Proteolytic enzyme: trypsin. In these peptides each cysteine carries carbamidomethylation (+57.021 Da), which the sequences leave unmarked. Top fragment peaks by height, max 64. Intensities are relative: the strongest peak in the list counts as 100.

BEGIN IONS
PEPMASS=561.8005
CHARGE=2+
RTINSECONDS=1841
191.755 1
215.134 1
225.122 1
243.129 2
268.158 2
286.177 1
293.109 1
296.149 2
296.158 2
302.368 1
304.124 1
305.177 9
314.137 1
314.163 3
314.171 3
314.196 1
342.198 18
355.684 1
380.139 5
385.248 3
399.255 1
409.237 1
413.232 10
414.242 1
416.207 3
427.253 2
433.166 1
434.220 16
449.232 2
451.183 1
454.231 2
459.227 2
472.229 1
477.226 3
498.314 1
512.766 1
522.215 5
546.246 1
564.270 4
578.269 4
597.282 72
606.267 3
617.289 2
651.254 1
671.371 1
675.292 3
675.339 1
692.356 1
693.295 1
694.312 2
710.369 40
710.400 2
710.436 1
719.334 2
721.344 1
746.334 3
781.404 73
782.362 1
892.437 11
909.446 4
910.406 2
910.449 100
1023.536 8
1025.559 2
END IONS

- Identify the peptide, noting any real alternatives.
  #1 VLEAIYESAK: 99%

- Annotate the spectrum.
  y8 = 910.449, y7 = 781.404, y5 = 597.282, y6 = 710.369, b3 = 342.198, y4 = 434.220, y8-H2O = 892.437, b4 = 413.232, y3 = 305.177, y9 = 1023.536, YES internal = 380.139, y4-H2O = 416.207, EAIY internal = 477.226, LEA internal = 314.171, LEA-H2O internal = 296.158, LE internal = 243.129, LEAI internal = 427.253, y6^2 = 355.684, b6-H2O = 671.371, y6-H2O = 692.356, YE internal = 293.109, LE-H2O internal = 225.122